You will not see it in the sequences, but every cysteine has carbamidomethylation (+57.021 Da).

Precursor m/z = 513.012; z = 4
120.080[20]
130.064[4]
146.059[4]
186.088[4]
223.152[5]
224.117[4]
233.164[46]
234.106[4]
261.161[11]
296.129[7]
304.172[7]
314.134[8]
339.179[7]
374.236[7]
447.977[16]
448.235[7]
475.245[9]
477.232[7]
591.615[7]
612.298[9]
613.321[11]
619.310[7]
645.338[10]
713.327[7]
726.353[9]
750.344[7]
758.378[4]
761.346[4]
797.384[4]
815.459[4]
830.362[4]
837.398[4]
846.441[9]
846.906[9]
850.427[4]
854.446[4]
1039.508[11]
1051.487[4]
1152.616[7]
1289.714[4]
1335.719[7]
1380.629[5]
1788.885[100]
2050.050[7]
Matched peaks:
- 120.08: imm. F
- 186.09: internal AN
- 233.16: a2
- 261.16: b2
- 447.98: y14 4+
- 475.25: y3
- 612.30: y4
- 645.34: y10 2+
- 726.35: y5
- 854.45: y6
- 1152.62: y9
- 1788.89: y14
Suggested sequence: FLPSEWHIANKNHYHR - 99%
Formula: C95H133N29O23
Calculated mass: 2048.0129 Da
Matched intensity: 55%
Bonds covered: 7 of 15
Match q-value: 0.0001
Source protein: Tektin (TEKT1, A0A4X1ULV5)
Protein positions: 11-26
Measured neutral mass: 2048.019 Da
Residues whose order the peaks leave open: F1-L2, P3-W6, I8-N10, Y14-R16

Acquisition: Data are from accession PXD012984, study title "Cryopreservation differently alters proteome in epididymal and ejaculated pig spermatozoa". The sample was obtained from Sus scrofa domesticus. Recorded for this sample: material: spermatozoa. The sample was digested using trypsin. The instrument in this experiment was TripleTOF 5600.